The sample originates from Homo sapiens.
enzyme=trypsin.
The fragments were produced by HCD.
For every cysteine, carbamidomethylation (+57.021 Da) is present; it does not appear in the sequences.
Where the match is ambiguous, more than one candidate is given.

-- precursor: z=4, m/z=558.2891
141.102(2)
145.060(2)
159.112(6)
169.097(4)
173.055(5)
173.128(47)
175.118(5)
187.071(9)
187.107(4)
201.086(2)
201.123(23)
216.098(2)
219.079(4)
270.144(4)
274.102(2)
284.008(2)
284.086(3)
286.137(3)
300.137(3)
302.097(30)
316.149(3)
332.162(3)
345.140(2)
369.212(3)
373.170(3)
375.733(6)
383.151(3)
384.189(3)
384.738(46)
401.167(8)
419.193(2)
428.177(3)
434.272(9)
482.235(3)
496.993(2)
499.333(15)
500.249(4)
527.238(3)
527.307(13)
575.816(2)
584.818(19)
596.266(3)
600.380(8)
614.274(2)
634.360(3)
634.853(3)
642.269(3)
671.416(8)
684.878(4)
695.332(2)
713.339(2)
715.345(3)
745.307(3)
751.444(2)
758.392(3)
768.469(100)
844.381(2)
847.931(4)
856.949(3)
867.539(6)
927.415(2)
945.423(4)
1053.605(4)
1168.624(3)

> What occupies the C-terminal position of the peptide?
R, that is, arginine.

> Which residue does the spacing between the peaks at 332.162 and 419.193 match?
The gap amounts to 87.031; the matching residue is serine (S) at residue mass 87.032.

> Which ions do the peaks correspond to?
y7+: 768.469
a2+: 173.128
y7++: 384.738
internal-N[+0.9840]GE: 302.097
b2+: 201.123
y11++: 584.818
y4+: 499.333
y10++: 527.307
y8++: 434.272
internal-GE: 187.071
internal-VN[+0.9840]GE: 401.167
y6+: 671.416
y5+: 600.380
y7-H2O++: 375.733
y8+: 867.539
internal-SV-CO: 159.112
y1+: 175.118
internal-N[+0.9840]G: 173.055
y10+: 1053.605
b5-H2O+: 500.249
b10-H2O+: 945.423
internal-PA: 169.097
internal-SV: 187.107
y13++: 684.878
internal-PAT: 270.144
y17-H2O++: 847.931
internal-MS: 219.079
internal-VPAT: 369.212
b8-H2O+: 715.345
internal-GEV: 286.137
y11+: 1168.624
internal-TVN[+0.9840]G: 373.170
internal-TVN[+0.9840]: 316.149
y12++: 634.360
b3+: 332.162
internal-N[+0.9840]GE-H2O: 284.086
y17++: 856.949
internal-SGAE: 345.140
b4+: 419.193
b9-H2O+: 844.381
y11-H2O++: 575.816
internal-SG: 145.060
internal-AE: 201.086
internal-SGA: 216.098
y7-NH3+: 751.444
internal-PA-CO: 141.102

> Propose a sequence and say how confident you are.
SLMSVSGAETVN[+0.9840]GEVPATPVKR (confidence 99%)

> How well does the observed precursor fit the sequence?
The expected m/z is 558.2901, making the error -1.7 ppm.

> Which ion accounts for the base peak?
That's y7+ at m/z 768.469, in other words the last 7 residues (PATPVKR), charge 1+.